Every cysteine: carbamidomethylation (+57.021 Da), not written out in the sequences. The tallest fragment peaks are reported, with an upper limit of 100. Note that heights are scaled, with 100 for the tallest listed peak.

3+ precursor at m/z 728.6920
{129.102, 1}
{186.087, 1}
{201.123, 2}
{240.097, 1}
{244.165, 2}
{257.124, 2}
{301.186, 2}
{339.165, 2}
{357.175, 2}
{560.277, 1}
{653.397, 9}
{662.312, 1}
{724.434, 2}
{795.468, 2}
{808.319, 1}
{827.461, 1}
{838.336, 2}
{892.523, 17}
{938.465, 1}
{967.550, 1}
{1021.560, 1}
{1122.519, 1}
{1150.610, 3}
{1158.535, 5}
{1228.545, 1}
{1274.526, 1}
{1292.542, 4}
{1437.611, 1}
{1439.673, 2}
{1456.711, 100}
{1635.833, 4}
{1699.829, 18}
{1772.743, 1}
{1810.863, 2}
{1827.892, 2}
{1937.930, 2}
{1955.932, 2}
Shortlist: unknown
Neutral mass: 2183.054 Da

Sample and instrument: The sample was taken from Mus musculus. Experimental condition: material: CD4+ effector T cells; extract: Strep-Tactin affinity purification of PD-1 complexes. Proteins were cut into peptides with trypsin. Instrument of acquisition: Orbitrap Fusion Lumos. Charge deconvolution was applied to those fragments whose charge was readable.